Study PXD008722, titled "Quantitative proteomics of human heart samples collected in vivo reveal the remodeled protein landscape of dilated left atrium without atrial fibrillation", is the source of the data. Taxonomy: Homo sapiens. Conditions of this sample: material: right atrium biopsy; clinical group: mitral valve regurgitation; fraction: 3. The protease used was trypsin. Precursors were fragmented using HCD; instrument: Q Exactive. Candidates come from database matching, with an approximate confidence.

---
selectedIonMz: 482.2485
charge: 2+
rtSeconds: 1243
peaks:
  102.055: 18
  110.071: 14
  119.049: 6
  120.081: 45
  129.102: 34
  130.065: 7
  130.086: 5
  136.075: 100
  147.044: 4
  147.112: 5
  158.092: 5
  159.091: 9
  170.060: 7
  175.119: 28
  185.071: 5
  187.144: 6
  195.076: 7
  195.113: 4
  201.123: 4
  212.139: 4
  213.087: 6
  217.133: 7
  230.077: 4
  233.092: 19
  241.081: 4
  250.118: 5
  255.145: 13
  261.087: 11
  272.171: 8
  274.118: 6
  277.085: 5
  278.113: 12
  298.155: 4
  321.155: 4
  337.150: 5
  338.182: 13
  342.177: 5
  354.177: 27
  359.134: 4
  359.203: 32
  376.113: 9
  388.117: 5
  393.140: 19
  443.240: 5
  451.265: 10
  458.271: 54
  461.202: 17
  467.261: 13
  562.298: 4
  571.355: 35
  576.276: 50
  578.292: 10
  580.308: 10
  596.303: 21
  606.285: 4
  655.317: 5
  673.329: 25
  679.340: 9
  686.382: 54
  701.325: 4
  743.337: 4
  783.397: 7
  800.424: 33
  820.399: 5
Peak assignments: 136.075 [imm Y] | 158.092 [y1-NH3] | 175.119 [y1] | 230.077 [int ND] | 250.118 [a2] | 255.145 [y2-NH3] | 261.087 [b2-NH3] | 272.171 [y2] | 278.113 [b2] | 342.177 [y3-NH3] | 359.203 [y3] | 376.113 [b3-NH3] | 393.140 [b3] | 458.271 [y4] | 571.355 [y5] | 686.382 [y6] | 783.397 [y7-NH3] | 800.424 [y7]
Putative IDs:
1) YNDLVSPR - 99%
Modified residues: none
Molecular formula: C42H66N12O14
Calculated monoisotopic mass: 962.4821 Da
Precursor mass error: +0.3 ppm
Explained intensity: 47%
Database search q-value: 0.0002
Source protein: Probable oxidoreductase PXDNL (PXDNL, A1KZ92)
Residues: 691-698
Measured neutral mass: 962.482 Da
Stretches of unproven order: none